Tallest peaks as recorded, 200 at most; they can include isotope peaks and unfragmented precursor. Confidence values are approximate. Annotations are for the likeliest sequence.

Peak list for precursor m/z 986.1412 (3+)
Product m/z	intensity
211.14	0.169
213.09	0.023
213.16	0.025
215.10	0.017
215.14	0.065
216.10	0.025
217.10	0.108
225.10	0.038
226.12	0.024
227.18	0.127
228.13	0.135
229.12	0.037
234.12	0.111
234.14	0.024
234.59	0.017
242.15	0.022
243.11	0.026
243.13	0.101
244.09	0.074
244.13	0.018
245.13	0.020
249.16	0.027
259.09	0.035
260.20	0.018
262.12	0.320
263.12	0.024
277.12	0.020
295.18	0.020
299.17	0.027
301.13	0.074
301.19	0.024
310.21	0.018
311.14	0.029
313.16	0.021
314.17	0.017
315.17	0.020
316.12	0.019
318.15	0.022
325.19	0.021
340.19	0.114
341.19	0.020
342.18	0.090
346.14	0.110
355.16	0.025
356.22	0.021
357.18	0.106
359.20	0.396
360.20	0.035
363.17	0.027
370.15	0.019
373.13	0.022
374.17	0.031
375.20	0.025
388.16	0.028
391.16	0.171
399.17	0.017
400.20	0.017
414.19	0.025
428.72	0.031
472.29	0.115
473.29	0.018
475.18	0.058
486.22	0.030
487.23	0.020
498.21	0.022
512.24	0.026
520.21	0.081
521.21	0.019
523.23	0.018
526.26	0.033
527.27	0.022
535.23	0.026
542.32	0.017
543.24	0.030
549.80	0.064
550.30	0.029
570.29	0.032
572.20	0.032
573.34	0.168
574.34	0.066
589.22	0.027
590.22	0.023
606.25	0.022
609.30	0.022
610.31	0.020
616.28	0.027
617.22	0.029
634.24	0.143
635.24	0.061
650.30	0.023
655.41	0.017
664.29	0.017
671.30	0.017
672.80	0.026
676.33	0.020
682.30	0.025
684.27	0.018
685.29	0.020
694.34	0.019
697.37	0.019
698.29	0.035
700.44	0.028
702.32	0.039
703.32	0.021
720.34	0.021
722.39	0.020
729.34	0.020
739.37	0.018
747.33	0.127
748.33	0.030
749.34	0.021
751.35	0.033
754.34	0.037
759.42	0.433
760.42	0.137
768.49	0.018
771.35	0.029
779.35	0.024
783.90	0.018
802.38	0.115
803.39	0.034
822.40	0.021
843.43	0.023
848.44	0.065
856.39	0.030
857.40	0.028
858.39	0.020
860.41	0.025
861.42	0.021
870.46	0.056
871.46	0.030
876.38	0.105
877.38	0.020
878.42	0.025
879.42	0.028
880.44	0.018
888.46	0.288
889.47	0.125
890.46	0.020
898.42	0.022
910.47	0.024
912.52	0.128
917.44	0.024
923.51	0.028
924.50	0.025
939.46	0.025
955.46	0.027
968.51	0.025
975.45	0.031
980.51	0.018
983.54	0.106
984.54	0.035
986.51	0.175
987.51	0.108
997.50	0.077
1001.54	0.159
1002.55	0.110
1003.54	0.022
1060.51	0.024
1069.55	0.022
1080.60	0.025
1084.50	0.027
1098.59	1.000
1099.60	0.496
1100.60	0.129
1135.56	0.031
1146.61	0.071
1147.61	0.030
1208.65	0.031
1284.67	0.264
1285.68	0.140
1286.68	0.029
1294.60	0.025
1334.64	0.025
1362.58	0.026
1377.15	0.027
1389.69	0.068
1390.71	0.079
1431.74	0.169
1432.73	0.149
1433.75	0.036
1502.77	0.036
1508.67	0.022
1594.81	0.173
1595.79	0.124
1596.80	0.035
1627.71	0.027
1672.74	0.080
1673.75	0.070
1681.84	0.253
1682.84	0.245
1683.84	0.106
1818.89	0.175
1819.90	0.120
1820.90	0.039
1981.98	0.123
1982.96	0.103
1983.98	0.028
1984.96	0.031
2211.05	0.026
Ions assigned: 211.14 internal PL | 215.14 internal TI | 216.10 internal EN-CO | 225.10 internal HS | 228.13 y4-NH3^2+ | 229.12 internal EV | 234.12 a2 | 243.13 internal IE | 244.09 internal EN | 259.09 internal EE | 262.12 b2 | 263.12 b2 iso1 | 301.13 internal YH | 311.14 internal YF | 316.12 internal GEE | 340.19 internal PLE | 342.18 y3-NH3 | 357.18 internal ENI | 359.20 y3 | 360.20 y3 iso1 | 363.17 a3 | 373.13 internal EEN | 391.16 b3 | 400.20 internal VYH | 472.29 y4 | 486.22 internal EENI | 487.23 internal VYHS | 520.21 b4 | 521.21 b4 iso1 | 526.26 internal WPLE | 535.23 internal HSYF | 549.80 y9^2+ | 550.30 y9^2+ iso1 | 573.34 y5 | 574.34 y5 iso1 | 606.25 a5 | 617.22 b5-NH3 | 634.24 b5 | 635.24 b5 iso1 | 672.80 b11-H2O^2+ | 747.33 b6 | 748.33 b6 iso1 | 749.34 b6 iso2 | 754.34 b12-H2O^2+ | 759.42 y6 | 760.42 y6 iso1 | 876.38 b7 | 877.38 b7 iso1 | 888.46 y7 | 889.47 y7 iso1 | 975.45 b8 | 1001.54 y8 | 1002.55 y8 iso1 | 1080.60 y9-H2O | 1098.59 y9 | 1099.60 y9 iso1 | 1100.60 y9 iso2 | 1284.67 y10 | 1285.68 y10 iso1 | 1286.68 y10 iso2 | 1362.58 b11 | 1431.74 y11 | 1432.73 y11 iso1 | 1594.81 y12 | 1672.74 b13 | 1673.75 b13 iso1 | 1681.84 y13 | 1682.84 y13 iso1 | 1683.84 y13 iso2 | 1818.89 y14 | 1819.90 y14 iso1 | 1820.90 y14 iso2 | 1981.98 y15
Peptide call: [+57.0215]-FGEENIEVYHSYFWPLEWTIPSR
Estimated confidence: 75%
Close rivals: something else (25%)

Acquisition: Taxon: Homo sapiens. Experimental condition: strain: UM-UC-3; material: cultured cells; genotype: HDAC5 overexpression (lentiviral); health: urothelial carcinoma; medium: DMEM GlutaMAX with 10% fetal calf serum. Peptides were generated by digestion with trypsin. Fragment spectra were generated by HCD and measured on Q Exactive.